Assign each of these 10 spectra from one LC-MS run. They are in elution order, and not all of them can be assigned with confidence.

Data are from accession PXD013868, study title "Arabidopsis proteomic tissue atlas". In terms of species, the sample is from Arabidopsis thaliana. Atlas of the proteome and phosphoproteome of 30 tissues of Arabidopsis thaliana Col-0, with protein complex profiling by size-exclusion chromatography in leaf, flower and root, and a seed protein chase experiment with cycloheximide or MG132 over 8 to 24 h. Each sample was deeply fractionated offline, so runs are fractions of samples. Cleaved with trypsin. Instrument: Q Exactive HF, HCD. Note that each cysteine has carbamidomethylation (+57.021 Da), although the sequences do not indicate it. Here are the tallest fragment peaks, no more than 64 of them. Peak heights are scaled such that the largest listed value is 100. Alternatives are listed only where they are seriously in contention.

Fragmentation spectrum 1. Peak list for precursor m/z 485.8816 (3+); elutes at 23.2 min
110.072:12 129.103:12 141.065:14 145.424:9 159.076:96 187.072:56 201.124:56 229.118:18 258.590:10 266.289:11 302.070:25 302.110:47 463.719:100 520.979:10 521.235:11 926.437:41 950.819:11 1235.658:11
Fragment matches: 926.437 [y9], 463.719 [y9^2], 521.235 [y10^2], 187.072 [b2], 129.103 [y1-H2O], 159.076 [a2], 201.124 [internal DI-CO], 229.118 [internal DI], 110.072 [imm. H]
First choice: DADIDPNEHSSAGK
Reliability: 0.60
Other possibilities: something unlisted (0.40)

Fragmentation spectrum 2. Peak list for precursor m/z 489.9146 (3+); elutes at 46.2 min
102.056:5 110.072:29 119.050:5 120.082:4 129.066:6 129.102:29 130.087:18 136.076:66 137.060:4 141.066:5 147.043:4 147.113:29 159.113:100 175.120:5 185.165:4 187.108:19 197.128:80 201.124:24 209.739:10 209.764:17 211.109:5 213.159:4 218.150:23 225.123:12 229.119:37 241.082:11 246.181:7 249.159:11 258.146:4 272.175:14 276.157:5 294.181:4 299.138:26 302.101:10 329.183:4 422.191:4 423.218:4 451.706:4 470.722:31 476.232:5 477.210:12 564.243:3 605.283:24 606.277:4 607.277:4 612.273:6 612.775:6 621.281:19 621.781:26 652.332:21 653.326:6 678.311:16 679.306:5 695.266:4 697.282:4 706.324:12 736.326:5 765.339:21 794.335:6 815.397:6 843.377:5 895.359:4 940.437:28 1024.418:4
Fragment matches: 147.113 [y1], 246.181 [y2], 706.324 [y6], 843.377 [y7], 422.191 [y7^2], 940.437 [y8], 470.722 [y8^2], 187.108 [b2], 129.102 [y1-H2O], 130.087 [y1-NH3], 159.113 [a2], 695.266 [internal PHESDE], 102.056 [imm. E], 110.072 [imm. H]
First choice: SVEVIPHESDEVK
Reliability: 0.99
Other possibilities: none
Source protein: DnaJ heat shock amino-terminal domain protein (MFH8.9, Q9FGM2); Organism: Arabidopsis thaliana

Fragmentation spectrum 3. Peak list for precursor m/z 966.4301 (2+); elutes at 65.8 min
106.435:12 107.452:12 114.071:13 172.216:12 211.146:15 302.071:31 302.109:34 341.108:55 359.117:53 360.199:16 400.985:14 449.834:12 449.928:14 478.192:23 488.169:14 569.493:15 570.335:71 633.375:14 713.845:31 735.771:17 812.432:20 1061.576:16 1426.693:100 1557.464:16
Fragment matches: 360.199 [y3], 570.335 [y5], 812.432 [y7], 1426.693 [y12], 713.845 [y12^2], 359.117 [b3], 341.108 [b3-H2O], 488.169 [b4-H2O], 211.146 [internal PI]
First choice: EDNFPDECLNQPINAR
Reliability: 0.90
Other possibilities: none

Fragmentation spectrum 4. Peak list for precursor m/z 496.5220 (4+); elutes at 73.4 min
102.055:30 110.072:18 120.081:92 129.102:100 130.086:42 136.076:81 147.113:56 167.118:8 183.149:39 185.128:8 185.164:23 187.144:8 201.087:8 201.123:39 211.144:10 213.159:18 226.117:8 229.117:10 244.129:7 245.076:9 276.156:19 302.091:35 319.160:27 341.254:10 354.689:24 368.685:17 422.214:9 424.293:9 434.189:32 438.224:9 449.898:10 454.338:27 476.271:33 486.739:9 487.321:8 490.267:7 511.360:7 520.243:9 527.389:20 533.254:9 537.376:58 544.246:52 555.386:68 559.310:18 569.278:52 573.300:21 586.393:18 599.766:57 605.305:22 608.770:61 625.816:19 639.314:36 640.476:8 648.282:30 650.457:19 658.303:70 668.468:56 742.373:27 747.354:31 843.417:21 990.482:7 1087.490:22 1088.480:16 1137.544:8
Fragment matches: 147.113 [y1], 276.156 [y2], 476.271 [y4], 742.373 [y6], 843.417 [y7], 422.214 [y7^2], 486.739 [y8^2], 1087.490 [y9], 544.246 [y9^2], 608.770 [y10^2], 658.303 [y11^2], 341.254 [b3], 454.338 [b4], 555.386 [b5], 668.468 [b6], 129.102 [y1-H2O], 130.086 [y1-NH3], 599.766 [y10-H2O^2], 537.376 [b5-H2O], 650.457 [b6-H2O], 527.389 [a5], 640.476 [a6], 185.164 [internal IV-CO], 201.123 [internal SL], 213.159 [internal IV], 229.117 [internal VE], 245.076 [internal ED], 102.055 [imm. E], 110.072 [imm. H]
First choice: KIVLTIVEDETHESLEK
Reliability: 0.99
Other possibilities: none

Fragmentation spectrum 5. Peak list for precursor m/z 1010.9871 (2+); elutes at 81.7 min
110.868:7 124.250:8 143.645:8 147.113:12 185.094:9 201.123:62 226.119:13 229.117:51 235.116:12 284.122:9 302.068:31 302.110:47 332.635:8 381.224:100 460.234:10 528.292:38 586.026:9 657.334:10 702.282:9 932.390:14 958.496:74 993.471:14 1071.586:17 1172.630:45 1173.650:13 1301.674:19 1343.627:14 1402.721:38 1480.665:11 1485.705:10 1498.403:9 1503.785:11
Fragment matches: 147.113 [y1], 381.224 [y3], 528.292 [y4], 657.334 [y5], 958.496 [y8], 1071.586 [y9], 1172.630 [y10], 1301.674 [y11], 1402.721 [y12], 229.117 [b2], 932.390 [b9-H2O], 201.123 [a2]
First choice: DISDSTTETISTLEFPHK
Reliability: 0.99
Other possibilities: none

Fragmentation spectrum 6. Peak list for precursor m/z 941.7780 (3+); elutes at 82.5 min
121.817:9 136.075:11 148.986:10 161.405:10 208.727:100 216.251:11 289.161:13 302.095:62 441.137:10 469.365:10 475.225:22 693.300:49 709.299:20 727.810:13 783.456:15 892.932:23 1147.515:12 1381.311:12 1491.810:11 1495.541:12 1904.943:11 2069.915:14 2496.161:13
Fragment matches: 289.161 [y2], 475.225 [y4], 693.300 [y6], 727.810 [y13^2], 783.456 [b7]
First choice: EKLDVVVTGADIESGEM(+15.99)NNISMGENR
Reliability: 0.55
Other possibilities: EKLDVVVTGADIESGEMNNISM(+15.99)GENR (0.05); something unlisted (0.40)

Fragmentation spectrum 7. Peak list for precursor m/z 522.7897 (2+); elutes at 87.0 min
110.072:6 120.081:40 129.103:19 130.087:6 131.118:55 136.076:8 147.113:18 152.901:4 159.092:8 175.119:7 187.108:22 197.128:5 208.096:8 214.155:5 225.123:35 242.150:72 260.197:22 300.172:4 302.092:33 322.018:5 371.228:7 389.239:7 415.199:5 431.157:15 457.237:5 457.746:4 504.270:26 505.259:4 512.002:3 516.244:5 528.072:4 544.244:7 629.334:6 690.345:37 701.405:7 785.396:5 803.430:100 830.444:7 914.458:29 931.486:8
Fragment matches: 147.113 [y1], 260.197 [y2], 389.239 [y3], 504.270 [y4], 690.345 [y5], 803.430 [y6], 931.486 [y7], 242.150 [b2], 129.103 [y1-H2O], 130.087 [y1-NH3], 371.228 [y3-H2O], 914.458 [y7-NH3], 457.237 [y7-H2O^2], 225.123 [b2-NH3], 214.155 [a2], 300.172 [internal LW], 415.199 [internal LWD], 431.157 [internal WDE], 544.244 [internal LWDE], 159.092 [imm. W]
First choice: LQLWDELK
Reliability: 0.99
Other possibilities: none

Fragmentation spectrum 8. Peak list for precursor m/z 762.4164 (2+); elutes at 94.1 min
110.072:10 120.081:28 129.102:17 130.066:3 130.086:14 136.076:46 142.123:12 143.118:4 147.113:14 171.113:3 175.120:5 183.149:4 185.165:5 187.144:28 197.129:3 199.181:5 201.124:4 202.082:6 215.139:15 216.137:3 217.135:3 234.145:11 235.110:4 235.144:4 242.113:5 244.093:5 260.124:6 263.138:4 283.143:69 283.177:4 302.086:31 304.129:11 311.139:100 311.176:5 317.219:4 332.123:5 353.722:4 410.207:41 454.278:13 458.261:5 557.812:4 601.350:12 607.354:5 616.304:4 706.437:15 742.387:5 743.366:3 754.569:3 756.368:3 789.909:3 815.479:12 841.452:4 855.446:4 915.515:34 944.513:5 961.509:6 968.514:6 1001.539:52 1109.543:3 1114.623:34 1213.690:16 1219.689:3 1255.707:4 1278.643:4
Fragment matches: 147.113 [y1], 317.219 [y3], 454.278 [y4], 601.350 [y5], 815.479 [y7], 944.513 [y8], 1001.539 [y9], 1114.623 [y10], 557.812 [y10^2], 1213.690 [y11], 607.354 [y11^2], 311.139 [b2], 410.207 [b3], 1278.643 [b11], 129.102 [y1-H2O], 130.086 [y1-NH3], 283.143 [a2], 143.118 [internal LG-CO], 171.113 [internal LG], 187.144 [internal TI-CO], 197.129 [internal TI-H2O], 215.139 [internal TI], 235.144 [internal YV-CO], 263.138 [internal YV], 110.072 [imm. H], 120.081 [imm. F], 136.076 [imm. Y]
First choice: FYVLGETIFHAVK
Reliability: 0.99
Other possibilities: none

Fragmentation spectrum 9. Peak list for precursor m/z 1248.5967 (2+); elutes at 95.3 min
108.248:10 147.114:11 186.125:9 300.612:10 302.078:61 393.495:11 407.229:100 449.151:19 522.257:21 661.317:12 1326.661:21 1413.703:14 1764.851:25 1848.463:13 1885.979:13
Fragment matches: 147.114 [y1], 407.229 [y3], 522.257 [y4], 1326.661 [y11], 1413.703 [y12], 1764.851 [y15], 449.151 [b4], 661.317 [b6]
First choice: MMEGIVATSYSPGDKFFIDPYK
Reliability: 0.90
Other possibilities: none

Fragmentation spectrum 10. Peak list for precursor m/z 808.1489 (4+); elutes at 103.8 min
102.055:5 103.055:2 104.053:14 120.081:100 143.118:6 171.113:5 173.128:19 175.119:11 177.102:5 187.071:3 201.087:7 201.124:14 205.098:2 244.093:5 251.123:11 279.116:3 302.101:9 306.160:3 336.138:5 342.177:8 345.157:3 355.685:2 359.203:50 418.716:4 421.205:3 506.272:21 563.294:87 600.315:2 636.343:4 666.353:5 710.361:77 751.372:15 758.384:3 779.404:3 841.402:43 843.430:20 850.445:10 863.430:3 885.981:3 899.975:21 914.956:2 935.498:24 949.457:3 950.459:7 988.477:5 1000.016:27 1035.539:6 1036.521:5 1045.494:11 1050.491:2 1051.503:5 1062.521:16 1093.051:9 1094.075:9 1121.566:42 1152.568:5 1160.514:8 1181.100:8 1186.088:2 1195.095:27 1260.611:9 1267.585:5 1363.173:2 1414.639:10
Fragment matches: 175.119 [y1], 359.203 [y3], 506.272 [y4], 563.294 [y5], 710.361 [y6], 355.685 [y6^2], 841.402 [y7], 421.205 [y7^2], 988.477 [y8], 1045.494 [y9], 1160.514 [y10], 171.113 [b2], 636.343 [b6], 751.372 [b7], 850.445 [b8], 1062.521 [b10], 666.353 [b12^2], 779.404 [b14^2], 843.430 [b15^2], 899.975 [b16^2], 600.315 [b16^3], 935.498 [b17^2], 1000.016 [b18^2], 1035.539 [b19^2], 1093.051 [b20^2], 1121.566 [b21^2], 1195.095 [b22^2], 1260.611 [b23^2], 342.177 [y3-NH3], 1186.088 [b22-H2O^2], 143.118 [a2], 177.102 [internal GF-CO], 187.071 [internal AD], 201.087 [internal AE], 205.098 [internal GF], 244.093 [internal ADG], 251.123 [internal FM-CO], 279.116 [internal FM], 336.138 [internal GFM], 102.055 [imm. E], 104.053 [imm. M], 120.081 [imm. F]
First choice: AVPRPDDVPDIRPEQLAEADGFMFGFPSR
Reliability: 0.99
Other possibilities: none
Source protein: Probable NAD(P)H dehydrogenase (quinone) FQR1-like 3 (At5g58800, Q9LUX9); Organism: Arabidopsis thaliana